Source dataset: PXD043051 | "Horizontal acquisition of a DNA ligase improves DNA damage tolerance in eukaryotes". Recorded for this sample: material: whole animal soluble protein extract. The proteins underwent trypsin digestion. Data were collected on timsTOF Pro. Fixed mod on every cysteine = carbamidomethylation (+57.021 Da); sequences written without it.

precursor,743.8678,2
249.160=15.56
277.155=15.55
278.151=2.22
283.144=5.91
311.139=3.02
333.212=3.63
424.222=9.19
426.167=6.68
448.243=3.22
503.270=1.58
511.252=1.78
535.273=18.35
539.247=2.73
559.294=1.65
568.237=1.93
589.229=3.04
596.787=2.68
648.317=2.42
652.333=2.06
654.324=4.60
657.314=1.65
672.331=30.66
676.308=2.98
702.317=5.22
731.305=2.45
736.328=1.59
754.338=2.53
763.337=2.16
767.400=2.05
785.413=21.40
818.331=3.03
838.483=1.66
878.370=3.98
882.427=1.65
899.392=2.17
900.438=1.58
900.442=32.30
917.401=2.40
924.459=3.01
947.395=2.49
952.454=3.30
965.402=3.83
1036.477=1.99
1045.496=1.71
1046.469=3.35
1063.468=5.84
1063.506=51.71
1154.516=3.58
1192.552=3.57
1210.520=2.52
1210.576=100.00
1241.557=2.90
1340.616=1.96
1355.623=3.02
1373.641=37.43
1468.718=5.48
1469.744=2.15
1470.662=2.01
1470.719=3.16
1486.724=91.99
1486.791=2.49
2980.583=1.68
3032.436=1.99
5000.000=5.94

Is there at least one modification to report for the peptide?
None.

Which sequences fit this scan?
LYFYDLHSDSVK, 0.99

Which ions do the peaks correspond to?
a2 at 249.160, b2 at 277.155, internal-YF-CO at 283.144, internal-YF at 311.139, y3 at 333.212, b3 at 424.222, internal-FYD at 426.167, y4 at 448.243, y5 at 535.273, internal-FYDL at 539.247, internal-YFYD at 589.229, y10-H2O++ at 596.787, y6-H2O at 654.324, y6 at 672.331, b5 at 702.317, y7-H2O at 767.400, y7 at 785.413, y8-H2O at 882.427, y8 at 900.442, a7 at 924.459, b7 at 952.454, y9-H2O at 1045.496, y9-NH3 at 1046.469, y9 at 1063.506, b9 at 1154.516, y10-H2O at 1192.552, y10 at 1210.576, b10 at 1241.557, b11 at 1340.616, y11-H2O at 1355.623, y11 at 1373.641, prec at 1486.724